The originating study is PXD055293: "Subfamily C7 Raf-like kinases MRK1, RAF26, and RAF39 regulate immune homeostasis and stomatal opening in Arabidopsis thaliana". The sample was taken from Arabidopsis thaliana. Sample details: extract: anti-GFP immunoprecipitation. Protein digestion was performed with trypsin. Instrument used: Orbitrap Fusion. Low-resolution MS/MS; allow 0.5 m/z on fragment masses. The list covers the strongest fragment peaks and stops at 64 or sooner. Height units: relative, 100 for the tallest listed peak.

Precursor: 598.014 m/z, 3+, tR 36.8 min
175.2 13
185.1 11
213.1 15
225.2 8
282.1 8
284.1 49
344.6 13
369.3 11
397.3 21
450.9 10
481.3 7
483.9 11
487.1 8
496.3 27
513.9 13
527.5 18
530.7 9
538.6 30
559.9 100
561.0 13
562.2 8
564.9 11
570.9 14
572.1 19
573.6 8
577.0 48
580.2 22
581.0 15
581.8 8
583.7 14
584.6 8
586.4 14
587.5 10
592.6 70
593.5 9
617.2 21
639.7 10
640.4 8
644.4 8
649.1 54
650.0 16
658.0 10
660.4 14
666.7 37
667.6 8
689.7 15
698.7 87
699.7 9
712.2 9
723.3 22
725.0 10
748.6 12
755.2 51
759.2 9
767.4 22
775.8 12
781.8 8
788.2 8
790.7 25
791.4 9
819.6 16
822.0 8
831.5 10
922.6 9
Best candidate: DPALVIPLREPIM(ox)RR
Confidence: confident, 99%
Modified residues: oxidation on M13; Bond coverage: 8 of 14; Precursor neutral mass: 1791.020 Da
Annotated peaks:
175.2  y1
487.1  y7++
649.1  y10++
698.7  y11++
755.2  y12++
790.7  y13++
559.9  y14+++
213.1  b2
284.1  b3
397.3  b4
496.3  b5
819.6  b8
658.0  b12++
185.1  a2